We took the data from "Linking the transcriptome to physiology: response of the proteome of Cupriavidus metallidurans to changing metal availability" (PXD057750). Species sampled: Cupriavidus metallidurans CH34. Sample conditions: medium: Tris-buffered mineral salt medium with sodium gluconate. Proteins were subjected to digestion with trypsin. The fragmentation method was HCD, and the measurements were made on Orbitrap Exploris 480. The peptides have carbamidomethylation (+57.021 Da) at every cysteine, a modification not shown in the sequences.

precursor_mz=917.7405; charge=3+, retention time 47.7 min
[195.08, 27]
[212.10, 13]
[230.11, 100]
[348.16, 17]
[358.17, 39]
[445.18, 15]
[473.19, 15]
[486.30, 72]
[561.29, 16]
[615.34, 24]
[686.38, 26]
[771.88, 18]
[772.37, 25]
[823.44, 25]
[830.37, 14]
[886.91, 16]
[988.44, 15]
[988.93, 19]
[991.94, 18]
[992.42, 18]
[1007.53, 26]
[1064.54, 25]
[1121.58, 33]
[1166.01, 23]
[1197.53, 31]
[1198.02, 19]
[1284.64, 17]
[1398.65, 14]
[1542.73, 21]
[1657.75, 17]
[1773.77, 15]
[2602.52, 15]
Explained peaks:
b2-H2O 212.10
b2 230.11
int(PSY) 348.16
b3 358.17
y4 486.30
y11++ 561.29
y5 615.34
y6 686.38
y15++ 771.88
y7 823.44
y20++ 988.44
y9 1007.53
y10 1064.54
y11 1121.58
y24++ 1197.53
y12 1284.64
y13 1398.65
y15 1542.73
y16 1657.75
Potential peptides:
- TQQPSYAGM[Oxidation]GGN[Deamidated]GSNYGGPSHAEPTLR, 0.90
Mods: oxidation on M9 and deamidation on N12
Calculated mass: 2750.1991 Da
Bonds covered: 14 of 26
Protein: Import inner membrane translocase, subunit Tim44 (Rmet_0372, Q1LRG8)
Location: 146-172
Organism: Cupriavidus metallidurans
Residues the ladder does not order: T1-Q2, P4-A7, G8-G11, G13-S14, P19-S20, P24-R27